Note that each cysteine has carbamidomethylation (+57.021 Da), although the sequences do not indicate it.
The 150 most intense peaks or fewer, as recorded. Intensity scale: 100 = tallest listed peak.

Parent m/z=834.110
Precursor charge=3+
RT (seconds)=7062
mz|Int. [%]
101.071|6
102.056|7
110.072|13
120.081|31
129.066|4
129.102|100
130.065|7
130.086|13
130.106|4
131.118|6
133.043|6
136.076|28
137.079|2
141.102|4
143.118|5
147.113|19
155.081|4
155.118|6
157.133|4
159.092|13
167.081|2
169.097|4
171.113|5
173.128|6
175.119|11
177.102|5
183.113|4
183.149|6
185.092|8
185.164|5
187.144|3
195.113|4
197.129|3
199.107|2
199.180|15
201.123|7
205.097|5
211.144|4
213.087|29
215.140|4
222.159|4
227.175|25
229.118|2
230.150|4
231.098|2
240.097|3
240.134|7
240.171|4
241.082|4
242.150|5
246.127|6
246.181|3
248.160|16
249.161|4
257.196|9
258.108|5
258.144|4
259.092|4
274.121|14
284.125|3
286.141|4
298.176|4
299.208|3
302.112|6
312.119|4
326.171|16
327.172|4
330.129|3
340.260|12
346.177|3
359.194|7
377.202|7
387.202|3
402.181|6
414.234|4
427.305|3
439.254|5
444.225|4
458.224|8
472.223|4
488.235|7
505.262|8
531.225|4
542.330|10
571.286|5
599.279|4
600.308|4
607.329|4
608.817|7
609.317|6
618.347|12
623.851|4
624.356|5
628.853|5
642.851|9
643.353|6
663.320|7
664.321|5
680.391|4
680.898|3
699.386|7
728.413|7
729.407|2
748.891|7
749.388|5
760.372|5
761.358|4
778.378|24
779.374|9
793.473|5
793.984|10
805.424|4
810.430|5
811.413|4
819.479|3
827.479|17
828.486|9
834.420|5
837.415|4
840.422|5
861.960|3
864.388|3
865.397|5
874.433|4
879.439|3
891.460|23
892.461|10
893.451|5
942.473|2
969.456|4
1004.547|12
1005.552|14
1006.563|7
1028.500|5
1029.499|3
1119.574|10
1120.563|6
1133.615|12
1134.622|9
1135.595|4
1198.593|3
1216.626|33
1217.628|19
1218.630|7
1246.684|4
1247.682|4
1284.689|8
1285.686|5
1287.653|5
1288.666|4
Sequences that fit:
  KKGLDWVKEEAPDILCLQETK: 99%
Matched intensity: 67% | Bond coverage: 16 of 20 | Source protein: DNA repair nuclease/redox regulator APEX1 (APEX1, P27695) | Protein positions: 78-98 | Organism: Homo sapiens
Peak assignments:
- 101.07: Imm-Q
- 102.06: Imm-E
- 129.10: b2 2+
- 130.09: y1-NH3
- 133.04: Imm-C(cam)
- 141.10: int(AP-CO)
- 143.12: int(GL-CO)
- 147.11: y1
- 159.09: Imm-W
- 169.10: int(AP)
- 171.11: int(GL)
- 185.09: int(PD-CO)
- 199.18: int(IL-CO)
- 201.12: int(LD-CO)
- 213.09: int(PD)
- 227.18: int(IL)
- 229.12: int(LD)
- 230.15: y2-H2O
- 231.10: int(ET)
- 240.10: int(QE-H2O)
- 240.13: int(KE-H2O)
- 240.17: b2-NH3
- 241.08: int(EE-H2O)
- 242.15: int(LQ)
- 246.13: int(LC-CO)
- 248.16: y2
- 249.16: y2 13C
- 257.20: b2
- 258.11: int(QE)
- 258.14: int(KE)
- 259.09: int(EE)
- 274.12: int(LC)
- 284.13: int(APD)
- 286.14: int(GLD)
- 299.21: int(KGL)
- 302.11: int(DW)
- 312.12: int(EEA-H2O)
- 326.17: int(PDI)
- 327.17: int(PDI) 13C
- 330.13: int(EEA)
- 359.19: y3-H2O
- 377.20: y3
- 402.18: int(CLQ)
- 414.23: int(KGLD)
- 427.31: b4
- 439.25: int(PDIL)
- 458.22: int(KEEA)
- 488.24: y4-NH3
- 505.26: y4
- 531.23: int(CLQE)
- 542.33: b5
- 600.31: y10-NH3 2+
- 607.33: b10 2+
- 608.82: y10 2+
- 609.32: y10 2+ 13C
- 618.35: y5
- 642.85: b11 2+
- 643.35: b11 2+ 13C
- 728.41: b6
- 748.89: b13 2+
- 749.39: b13 2+ 13C
- 760.37: y6-H2O
- 761.36: y6-NH3
- 778.38: y6
- 779.37: y6 13C
- 827.48: b7
- 828.49: b7 13C
- 874.43: y7-NH3
- 891.46: y7
- 892.46: y7 13C
- 1004.55: y8
- 1005.55: y8 13C
- 1006.56: y8 13C2
- 1028.50: y17-H2O 2+
- 1119.57: y9
- 1216.63: y10
- 1217.63: y10 13C
- 1218.63: y10 13C2
- 1284.69: b11
- 1285.69: b11 13C
- 1287.65: y11
- 1288.67: y11 13C

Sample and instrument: Source species: Homo sapiens. Protease used: trypsin. The technique used to fragment the peptides was HCD.